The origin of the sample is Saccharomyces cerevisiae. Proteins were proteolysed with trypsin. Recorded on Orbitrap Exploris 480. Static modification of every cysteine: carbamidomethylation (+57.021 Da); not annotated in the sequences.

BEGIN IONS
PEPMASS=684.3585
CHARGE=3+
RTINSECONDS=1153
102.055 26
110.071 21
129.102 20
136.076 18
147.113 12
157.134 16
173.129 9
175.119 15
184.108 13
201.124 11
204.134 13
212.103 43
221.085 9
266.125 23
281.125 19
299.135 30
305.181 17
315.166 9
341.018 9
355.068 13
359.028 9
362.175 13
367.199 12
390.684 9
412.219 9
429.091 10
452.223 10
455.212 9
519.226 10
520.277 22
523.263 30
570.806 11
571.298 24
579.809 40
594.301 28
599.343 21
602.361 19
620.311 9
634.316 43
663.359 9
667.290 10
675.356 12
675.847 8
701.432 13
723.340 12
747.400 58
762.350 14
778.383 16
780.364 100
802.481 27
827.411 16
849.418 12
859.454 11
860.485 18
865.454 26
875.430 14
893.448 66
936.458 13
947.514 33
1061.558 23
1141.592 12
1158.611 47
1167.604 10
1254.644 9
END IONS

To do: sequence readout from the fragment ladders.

Precursor record: m/z 684.3585 | charge 3+ | neutral mass 2050.054 Da.

y series from the C-terminal end, starting value H2O + H+ (19.018):
y1 147.113: +128.095 = K
y2 204.134: +57.021 = G
y3 305.181: +101.047 = T
y5 520.277: +215.096 = a gap (could be N + T, or Q + S, in either order)
y6 634.316: +114.039 = N
y7 747.400: +113.084 = L/I
y8 860.485: +113.085 = L/I
y9 947.514: +87.029 = S
y10 1061.558: +114.044 = N
y11 1158.611: +97.053 = P
Final y -> MH+: 892.45 = residues left unassigned

b ions read from the N-terminal end; the starting point is a proton (1.007):
b2 266.125: +265.118 = a gap (could be H + Q, in either order)
b ion 452.223: +186.098 = a gap (could be W, or S + V, in either order)
b ion 523.263: +71.040 = A
b ion 594.301: +71.038 = A
b ion 723.340: +129.039 = E
b ion 780.364: +57.024 = G
b ion 893.448: +113.084 = L/I

That gives [265.118 Da][186.098 Da]AAEGLPNSLLN[215.096 Da]TGK; these steps do not settle the rest. I and L are not distinguished.

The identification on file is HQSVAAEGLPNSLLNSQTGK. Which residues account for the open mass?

The gap of 265.118 is HQ, calculated 265.117.
The gap of 186.098 is SV, calculated 186.100.
The gap of 215.096 is SQ, calculated 215.091.
Total: 2050.044 Da calculated, 2050.054 Da from the precursor.

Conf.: 99%
Fragment assignments:
| m/z | ion |
|---|---|
| 780.364 | b8 |
| 893.448 | b9 |
| 747.400 | y7 |
| 1158.611 | y11 |
| 634.316 | y6 |
| 212.103 | int. PN |
| 579.809 | y11²⁺ |
| 947.514 | y9 |
| 299.135 | int. PNS |
| 523.263 | b5 |
| 594.301 | b6 |
| 865.454 | a9 |
| 102.055 | E immonium |
| 571.298 | y11-NH3²⁺ |
| 1061.558 | y10 |
| 266.125 | b2 |
| 520.277 | y5 |
| 110.071 | H immonium |
| 129.102 | y1-H2O |
| 281.125 | int. PNS-H2O |
| 860.485 | y8 |
| 305.181 | y3 |
| 762.350 | b8-H2O |
| 875.430 | b9-H2O |
| 204.134 | y2 |
| 184.108 | int. PN-CO |
| 362.175 | b7²⁺ |
| 1141.592 | y11-NH3 |
| 147.113 | y1 |
| 723.340 | b7 |
| 201.124 | int. SL |
| 570.806 | y11-H2O²⁺ |
| 452.223 | b4 |
| 315.166 | int. QSV |
| 390.684 | b8²⁺ |
| 173.129 | int. SL-CO |
| 412.219 | int. LPNS |